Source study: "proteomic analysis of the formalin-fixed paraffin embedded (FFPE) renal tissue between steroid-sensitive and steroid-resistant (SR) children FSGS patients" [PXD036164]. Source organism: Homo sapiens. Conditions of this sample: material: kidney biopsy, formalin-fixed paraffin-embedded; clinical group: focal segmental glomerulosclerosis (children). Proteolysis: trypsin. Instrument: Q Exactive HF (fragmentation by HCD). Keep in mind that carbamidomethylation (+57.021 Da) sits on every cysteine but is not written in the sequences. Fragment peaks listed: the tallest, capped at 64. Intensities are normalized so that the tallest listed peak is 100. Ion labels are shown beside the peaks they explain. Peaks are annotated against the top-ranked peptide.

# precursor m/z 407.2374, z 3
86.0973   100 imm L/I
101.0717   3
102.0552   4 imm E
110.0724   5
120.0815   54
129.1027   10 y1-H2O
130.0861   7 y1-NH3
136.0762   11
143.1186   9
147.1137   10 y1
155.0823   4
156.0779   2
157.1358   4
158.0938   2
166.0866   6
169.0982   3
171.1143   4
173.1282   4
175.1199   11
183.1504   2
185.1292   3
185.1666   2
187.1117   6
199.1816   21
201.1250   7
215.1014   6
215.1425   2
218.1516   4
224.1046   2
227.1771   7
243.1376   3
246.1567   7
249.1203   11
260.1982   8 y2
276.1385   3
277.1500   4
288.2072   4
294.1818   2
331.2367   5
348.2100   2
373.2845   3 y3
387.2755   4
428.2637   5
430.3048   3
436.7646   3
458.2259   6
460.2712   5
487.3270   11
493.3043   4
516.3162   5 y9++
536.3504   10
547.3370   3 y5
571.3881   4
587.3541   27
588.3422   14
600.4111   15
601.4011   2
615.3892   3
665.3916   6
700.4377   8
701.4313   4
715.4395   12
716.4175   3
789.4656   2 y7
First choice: TSNKEISSILK
Estimated probability: 0.98
Close rivals: -
Mods: none
Chemical formula: C52H94N14O19
Calculated mass: 1218.6820 Da
Precursor error: +6.9 ppm
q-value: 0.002
Protein: Centrosomal protein of 170 kDa protein B (CEP170B, Q9Y4F5)
Position in protein: 1487-1497
Organism: Homo sapiens
Precursor neutral mass: 1218.690 Da
Order taken from the database: T1-S2, N3-K4, E5-I6